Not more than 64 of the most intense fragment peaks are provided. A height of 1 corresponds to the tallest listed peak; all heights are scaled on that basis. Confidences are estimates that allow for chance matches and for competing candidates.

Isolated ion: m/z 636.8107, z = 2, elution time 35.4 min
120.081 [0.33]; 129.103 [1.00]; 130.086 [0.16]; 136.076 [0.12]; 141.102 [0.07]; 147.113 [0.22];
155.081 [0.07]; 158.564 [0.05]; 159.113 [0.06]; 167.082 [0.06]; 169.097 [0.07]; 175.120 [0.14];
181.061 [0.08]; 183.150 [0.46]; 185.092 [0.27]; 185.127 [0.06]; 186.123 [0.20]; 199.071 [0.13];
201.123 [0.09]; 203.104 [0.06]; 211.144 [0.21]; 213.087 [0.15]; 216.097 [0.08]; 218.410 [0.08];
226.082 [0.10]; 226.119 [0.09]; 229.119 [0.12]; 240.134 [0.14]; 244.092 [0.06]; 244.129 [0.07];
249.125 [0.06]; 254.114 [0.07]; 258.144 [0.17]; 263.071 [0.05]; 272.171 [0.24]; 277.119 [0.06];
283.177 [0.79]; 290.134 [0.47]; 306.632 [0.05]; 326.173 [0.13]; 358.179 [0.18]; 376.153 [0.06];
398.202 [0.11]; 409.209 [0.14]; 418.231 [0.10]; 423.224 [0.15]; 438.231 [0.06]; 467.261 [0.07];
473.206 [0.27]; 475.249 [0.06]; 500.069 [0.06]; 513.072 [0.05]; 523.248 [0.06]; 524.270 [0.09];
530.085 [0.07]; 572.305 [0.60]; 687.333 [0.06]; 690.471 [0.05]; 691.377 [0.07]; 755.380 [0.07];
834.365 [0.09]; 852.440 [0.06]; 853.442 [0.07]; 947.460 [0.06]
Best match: IDPLM[+15.9949]DPGKPSS, 99%
Theoretical neutral mass: 1271.6068 Da
Intensity explained: 19%
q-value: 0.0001
Neutral mass: 1271.607 Da
Stretches of unproven order: I1-D2, P10-S12
Fragment assignments:
mz,ion
201.12,a2
229.12,b2
290.13,y3
326.17,b3
418.23,y4
475.25,y5
572.31,y6
687.33,y7
834.37,y8
947.46,y9

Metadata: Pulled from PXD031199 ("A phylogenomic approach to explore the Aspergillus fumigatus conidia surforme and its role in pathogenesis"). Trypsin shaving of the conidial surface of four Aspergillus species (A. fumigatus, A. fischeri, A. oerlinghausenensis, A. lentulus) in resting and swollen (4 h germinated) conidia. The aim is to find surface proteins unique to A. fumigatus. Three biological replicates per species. Sample conditions: material: conidial surface peptides (trypsin shaving); medium: potato dextrose agar. The protease used was trypsin. MS/MS acquired on Q Exactive HF.